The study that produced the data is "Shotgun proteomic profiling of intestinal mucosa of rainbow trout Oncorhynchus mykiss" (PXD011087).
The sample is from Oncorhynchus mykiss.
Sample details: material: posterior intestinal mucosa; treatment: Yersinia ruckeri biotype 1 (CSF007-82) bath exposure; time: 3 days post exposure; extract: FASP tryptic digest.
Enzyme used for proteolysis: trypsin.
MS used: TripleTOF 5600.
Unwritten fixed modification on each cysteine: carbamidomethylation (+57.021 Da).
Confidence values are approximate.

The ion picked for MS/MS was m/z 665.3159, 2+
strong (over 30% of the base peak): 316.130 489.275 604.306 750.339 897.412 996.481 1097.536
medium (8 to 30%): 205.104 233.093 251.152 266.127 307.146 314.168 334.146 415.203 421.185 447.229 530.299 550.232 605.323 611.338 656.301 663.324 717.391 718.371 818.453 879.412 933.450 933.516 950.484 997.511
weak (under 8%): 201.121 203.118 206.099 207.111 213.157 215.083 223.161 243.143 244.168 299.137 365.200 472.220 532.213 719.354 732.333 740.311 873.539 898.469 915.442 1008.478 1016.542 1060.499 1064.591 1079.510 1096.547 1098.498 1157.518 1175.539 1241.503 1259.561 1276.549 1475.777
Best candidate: TMTVFSLENCK
Confidence in the match: 99%
Molecular formula: C56H92N14O19S2 | Calculated monoisotopic mass: 1328.6105 Da | Backbone bonds with an ion: 8 of 10 | Neutral mass: 1328.617 Da
Peaks accounted for:
- 307.146: y2
- 421.185: y3
- 550.232: y4
- 663.324: y5
- 750.339: y6
- 897.412: y7
- 996.481: y8
- 1097.536: y9
- 233.093: b2
- 334.146: b3
- 532.213: y4-18
- 732.333: y6-18
- 879.412: y7-18
- 1079.510: y9-18
- 215.083: b2-18
- 316.130: b3-18
- 415.203: b4-18
- 205.104: a2
- 656.301: prec-18^2